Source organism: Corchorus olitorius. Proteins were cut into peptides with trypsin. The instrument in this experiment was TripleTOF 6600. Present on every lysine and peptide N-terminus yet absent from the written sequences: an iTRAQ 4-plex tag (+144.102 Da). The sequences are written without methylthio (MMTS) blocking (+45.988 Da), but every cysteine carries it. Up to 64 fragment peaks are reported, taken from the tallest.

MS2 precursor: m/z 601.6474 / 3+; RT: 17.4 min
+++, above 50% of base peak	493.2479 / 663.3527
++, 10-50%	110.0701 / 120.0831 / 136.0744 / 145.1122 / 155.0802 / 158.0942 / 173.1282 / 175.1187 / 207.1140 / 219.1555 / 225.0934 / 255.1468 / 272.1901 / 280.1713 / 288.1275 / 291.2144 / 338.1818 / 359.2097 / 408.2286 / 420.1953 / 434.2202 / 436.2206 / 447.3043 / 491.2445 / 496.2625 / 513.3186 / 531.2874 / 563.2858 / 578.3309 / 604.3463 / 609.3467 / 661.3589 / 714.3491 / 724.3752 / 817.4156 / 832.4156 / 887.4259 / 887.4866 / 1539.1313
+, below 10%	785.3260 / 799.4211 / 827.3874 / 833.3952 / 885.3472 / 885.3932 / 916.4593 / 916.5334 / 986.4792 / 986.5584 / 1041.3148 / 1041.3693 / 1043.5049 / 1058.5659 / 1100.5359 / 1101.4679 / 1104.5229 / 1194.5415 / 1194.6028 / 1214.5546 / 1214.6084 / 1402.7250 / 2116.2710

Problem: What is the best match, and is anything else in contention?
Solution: YGAGIGPGVYDIHSPR
Reliability: 99%
Other contenders: none close

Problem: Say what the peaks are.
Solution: 493.2479 (b4), 663.3527 (b6), 887.4259 (y7), 609.3467 (y5), 136.0744 (Y immonium), 110.0701 (H immonium), 175.1187 (y1), 255.1468 (y2-NH3), 496.2625 (y4), 724.3752 (y6), 408.2286 (a3), 359.2097 (y3), 158.0942 (y1-NH3), 338.1818 (internal IHS), 155.0802 (internal GP), 799.4211 (b8-H2O), 1194.6028 (b11)